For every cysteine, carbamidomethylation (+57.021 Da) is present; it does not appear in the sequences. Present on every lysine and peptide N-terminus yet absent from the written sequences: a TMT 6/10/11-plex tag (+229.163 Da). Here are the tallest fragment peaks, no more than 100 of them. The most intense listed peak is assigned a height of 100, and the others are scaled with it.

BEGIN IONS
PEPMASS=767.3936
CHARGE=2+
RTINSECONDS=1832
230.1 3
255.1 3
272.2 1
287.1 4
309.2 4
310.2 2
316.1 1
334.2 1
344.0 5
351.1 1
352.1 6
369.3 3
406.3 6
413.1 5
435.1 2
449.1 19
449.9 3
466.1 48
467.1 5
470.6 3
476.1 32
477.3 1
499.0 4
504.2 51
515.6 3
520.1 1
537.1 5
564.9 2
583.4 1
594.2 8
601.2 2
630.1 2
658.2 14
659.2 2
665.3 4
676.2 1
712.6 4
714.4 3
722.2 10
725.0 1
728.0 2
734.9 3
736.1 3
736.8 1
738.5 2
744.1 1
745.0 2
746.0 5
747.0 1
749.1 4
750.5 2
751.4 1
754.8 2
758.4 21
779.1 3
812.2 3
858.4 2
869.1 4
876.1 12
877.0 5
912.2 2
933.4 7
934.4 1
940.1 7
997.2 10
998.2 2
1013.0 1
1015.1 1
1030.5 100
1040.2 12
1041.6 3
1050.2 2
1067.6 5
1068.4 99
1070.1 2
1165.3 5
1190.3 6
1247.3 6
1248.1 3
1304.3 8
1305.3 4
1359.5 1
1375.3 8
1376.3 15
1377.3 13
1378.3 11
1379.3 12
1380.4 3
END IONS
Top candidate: GGCPGPGGAGAPPPR (0.99)
PTMs: only the fixed ones | Elemental formula: C62[13C]4H105N20[15N]O19S | Calculated monoisotopic mass: 1532.7721 Da | Precursor mass error: +0.4 ppm | Explained intensity: 73% | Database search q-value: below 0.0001 | Protein's organism: Mus musculus | Observed mass: 1532.773 Da
Identified fragments:
255.1  y2-NH3
287.1  b1
344.0  b2
352.1  y3-NH3
449.1  y4-NH3
449.9  y4-NH3 13C
466.1  y4
476.1  a3
504.2  b3
515.6  y12(2+)
537.1  y5
594.2  y6
601.2  b4
658.2  b5
659.2  b5 13C
665.3  y7
722.2  y8
758.4  prec-H2O(2+)
812.2  b7
869.1  b8
876.1  y10
877.0  y10 13C
933.4  y11
934.4  y11 13C
940.1  b9
997.2  b10
998.2  b10 13C
1030.5  y12
1040.2  a11
1068.4  b11
1165.3  b12
1190.3  y13

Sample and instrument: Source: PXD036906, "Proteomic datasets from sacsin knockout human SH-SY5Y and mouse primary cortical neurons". The sample is from Mus musculus. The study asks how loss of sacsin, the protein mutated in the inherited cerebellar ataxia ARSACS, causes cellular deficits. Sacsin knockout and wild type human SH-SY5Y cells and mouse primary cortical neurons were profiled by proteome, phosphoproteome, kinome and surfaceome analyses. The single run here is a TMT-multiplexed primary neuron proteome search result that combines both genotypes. Digestion enzyme: trypsin. These are CID spectra. The fragment scans are low resolution (about ±0.5 m/z).